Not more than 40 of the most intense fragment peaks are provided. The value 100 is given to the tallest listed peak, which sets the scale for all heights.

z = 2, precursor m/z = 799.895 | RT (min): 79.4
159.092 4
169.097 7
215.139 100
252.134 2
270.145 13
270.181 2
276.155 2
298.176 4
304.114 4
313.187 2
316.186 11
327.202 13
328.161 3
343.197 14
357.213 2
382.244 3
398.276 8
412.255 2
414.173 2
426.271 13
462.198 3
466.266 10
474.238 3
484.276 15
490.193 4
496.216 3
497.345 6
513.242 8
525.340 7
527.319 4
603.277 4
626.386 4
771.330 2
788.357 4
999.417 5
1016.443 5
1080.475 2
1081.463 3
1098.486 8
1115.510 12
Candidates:
1) TSDWLNANNVPATPV - secure
Modified residues: none
Calculated monoisotopic mass: 1597.7736 Da
Share of listed intensity explained: 69%
Cleavages seen: 8 of 14
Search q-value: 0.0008
Organism: Homo sapiens
Precursor neutral mass: 1597.775 Da
Order not fixed by the main ion series: T1-D3, N6-A7, P11-A12, P14-V15
Assignments: 215.139 (y2), 484.276 (y5), 270.145 (int PAT), 1115.510 (b10), 316.186 (y3), 466.266 (y5-H2O), 1098.486 (b10-NH3), 169.097 (int PA), 1016.443 (b9), 999.417 (b9-NH3), 788.357 (b7), 304.114 (b3), 490.193 (b4), 603.277 (b5), 159.092 (immonium W), 298.176 (y3-H2O), 462.198 (a4), 328.161 (int NNV), 771.330 (b7-NH3), 414.173 (int NANN), 252.134 (int PAT-H2O)

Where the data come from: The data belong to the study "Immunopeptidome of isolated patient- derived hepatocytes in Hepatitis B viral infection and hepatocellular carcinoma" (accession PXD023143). The sample was prepared from Homo sapiens. Was there a digestion step? No, the peptides were measured without protease treatment. MS/MS on Orbitrap Fusion Lumos, fragmentation by HCD.